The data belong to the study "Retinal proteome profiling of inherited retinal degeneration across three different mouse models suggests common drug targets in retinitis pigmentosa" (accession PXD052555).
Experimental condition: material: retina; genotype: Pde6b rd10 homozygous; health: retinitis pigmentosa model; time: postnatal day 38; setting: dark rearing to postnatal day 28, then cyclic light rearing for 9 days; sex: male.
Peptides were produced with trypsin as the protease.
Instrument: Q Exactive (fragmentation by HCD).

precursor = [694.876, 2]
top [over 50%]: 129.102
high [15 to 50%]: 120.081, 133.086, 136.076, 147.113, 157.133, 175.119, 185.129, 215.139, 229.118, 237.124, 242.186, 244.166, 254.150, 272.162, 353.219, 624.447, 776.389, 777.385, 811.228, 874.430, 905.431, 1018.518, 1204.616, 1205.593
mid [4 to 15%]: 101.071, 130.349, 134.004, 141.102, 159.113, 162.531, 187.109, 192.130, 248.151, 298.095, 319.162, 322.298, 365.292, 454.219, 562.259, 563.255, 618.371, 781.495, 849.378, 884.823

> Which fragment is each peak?
y1-18 at 129.102 | a2 at 157.133 | b2 at 185.129 | y8 at 905.431 | y9 at 1018.518 | b3-18 at 254.150 | b3 at 272.162 | b4-18 at 353.219 | a3 at 244.166 | y11 at 1204.616 | y7 at 776.389 | y1 at 147.113 | y5 at 562.259 | y3 at 319.162

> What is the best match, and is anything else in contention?
IASVIETLGWGDK (99%)

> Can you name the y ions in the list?
y1, y3, y5, y7, y8, y9 and y11.

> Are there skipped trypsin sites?
Count: 0.